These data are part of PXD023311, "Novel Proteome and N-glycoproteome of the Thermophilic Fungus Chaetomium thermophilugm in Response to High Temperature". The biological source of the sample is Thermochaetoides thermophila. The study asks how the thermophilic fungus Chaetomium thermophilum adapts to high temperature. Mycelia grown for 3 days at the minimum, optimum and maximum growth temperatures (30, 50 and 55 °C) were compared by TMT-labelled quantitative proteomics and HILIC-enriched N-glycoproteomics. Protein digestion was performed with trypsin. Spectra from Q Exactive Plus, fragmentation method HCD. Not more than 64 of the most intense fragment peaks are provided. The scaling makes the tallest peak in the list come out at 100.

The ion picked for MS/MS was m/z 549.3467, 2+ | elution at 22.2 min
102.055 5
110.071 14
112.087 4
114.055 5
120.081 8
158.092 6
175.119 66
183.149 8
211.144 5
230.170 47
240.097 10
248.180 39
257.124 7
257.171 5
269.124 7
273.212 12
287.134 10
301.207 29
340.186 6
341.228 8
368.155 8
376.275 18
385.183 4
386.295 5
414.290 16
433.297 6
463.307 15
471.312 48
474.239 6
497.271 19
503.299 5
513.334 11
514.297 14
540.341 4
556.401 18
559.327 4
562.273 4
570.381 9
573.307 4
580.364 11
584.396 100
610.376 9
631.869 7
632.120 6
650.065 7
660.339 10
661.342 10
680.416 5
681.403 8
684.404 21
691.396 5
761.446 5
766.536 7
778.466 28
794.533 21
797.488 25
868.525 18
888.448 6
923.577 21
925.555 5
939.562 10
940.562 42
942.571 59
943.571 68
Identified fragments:
mz,ion
175.119,y1+ +R
514.297,y4+ +PIE
684.404,y6+ +GL
797.488,y7+ +L
301.207,b1+ +(+229.16)-A
414.290,b2+ +L
471.312,b3+ +G
584.396,b4+ +L
794.533,b6+ +PI
923.577,b7+ +E
158.092,y1-NH3+
287.134,y2-NH3+
497.271,y4-NH3+
273.212,a1+
386.295,a2+
556.401,a4+
766.536,a6+
540.341,p-H2O++
183.149,internal-LP-CO
211.144,internal-LP
340.186,internal-PIE
102.055,imm. E
112.087,imm. R-NH3
230.170,cleaved tag
Ranking:
#1 (+229.16)-ALGLPIER: 0.99
Formula: C47[13C]4H89N12[15N]O13 | Error: -1.7 ppm | Matched intensity: 50% | Protein match: Citrate synthase (CTHT_0010810, G0S0Q0) | Location: 450-457 | Order taken from the database: P5-I6